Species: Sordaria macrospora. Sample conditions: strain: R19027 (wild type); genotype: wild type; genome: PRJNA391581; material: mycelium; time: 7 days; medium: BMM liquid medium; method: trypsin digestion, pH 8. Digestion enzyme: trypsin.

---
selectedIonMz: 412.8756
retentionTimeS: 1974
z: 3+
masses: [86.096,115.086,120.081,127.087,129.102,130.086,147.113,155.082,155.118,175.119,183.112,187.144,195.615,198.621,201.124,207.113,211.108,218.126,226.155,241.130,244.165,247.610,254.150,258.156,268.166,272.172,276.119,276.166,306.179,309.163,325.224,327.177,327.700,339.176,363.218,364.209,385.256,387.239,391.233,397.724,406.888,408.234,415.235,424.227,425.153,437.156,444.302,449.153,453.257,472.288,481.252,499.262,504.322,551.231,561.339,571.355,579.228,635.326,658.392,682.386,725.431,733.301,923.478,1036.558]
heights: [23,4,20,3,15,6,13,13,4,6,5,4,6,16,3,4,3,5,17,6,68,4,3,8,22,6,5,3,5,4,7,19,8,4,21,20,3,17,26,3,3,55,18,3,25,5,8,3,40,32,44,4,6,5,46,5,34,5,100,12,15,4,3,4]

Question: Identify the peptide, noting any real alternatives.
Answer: TRS[+79.9663]PGPGLFPK - 98%

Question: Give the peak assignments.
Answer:
| m/z | ion |
|---|---|
| 658.39 | y6 |
| 244.17 | y2 |
| 561.34 | y5 |
| 481.25 | b5-H3PO4 |
| 579.23 | b5 |
| 391.23 | y3 |
| 425.15 | b3 |
| 86.10 | immonium L/I |
| 268.17 | internal PGL |
| 120.08 | immonium F |
| 327.18 | b3-H3PO4 |
| 415.24 | internal PGLF |
| 226.16 | y2-H2O |
| 129.10 | y1-H2O |
| 147.11 | y1 |
| 155.08 | internal PG |
| 258.16 | b2 |
| 504.32 | y4 |
| 241.13 | b2-NH3 |
| 130.09 | y1-NH3 |
| 551.23 | a5 |
| 635.33 | b7-H3PO4 |
| 733.30 | b7 |
| 127.09 | internal PG-CO |
| 424.23 | b4-H3PO4 |